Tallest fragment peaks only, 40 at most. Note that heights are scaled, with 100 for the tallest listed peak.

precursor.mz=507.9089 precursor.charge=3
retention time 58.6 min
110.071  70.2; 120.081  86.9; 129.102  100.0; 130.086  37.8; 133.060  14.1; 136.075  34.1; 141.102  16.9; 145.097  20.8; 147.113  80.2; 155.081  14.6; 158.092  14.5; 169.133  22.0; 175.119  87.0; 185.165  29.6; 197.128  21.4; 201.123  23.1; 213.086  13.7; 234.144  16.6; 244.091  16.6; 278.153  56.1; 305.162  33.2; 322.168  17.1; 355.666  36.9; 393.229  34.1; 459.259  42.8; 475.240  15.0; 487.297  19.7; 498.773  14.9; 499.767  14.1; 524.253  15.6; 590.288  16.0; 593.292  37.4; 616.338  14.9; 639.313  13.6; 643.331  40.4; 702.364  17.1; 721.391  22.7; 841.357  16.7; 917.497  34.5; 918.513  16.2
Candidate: APGPDGTAPDPAHYR (40%) or PC(+57.02)DTMKVGGNLDSK (5%)
Another sequence also explains some of the peaks.
Measured neutral mass: 1520.705 Da
Peak annotations for the leading candidate: 110.071 (imm. H), 136.075 (imm. Y), 141.102 (a2), 158.092 (y1-NH3), 175.119 (y1), 305.162 (b4-H2O), 322.168 (y5²⁺), 475.240 (y3), 643.331 (y5)

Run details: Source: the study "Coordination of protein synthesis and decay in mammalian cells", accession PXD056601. Organism(s): Mus musculus. Enzyme: trypsin. Instrument: Orbitrap Exploris 480, HCD.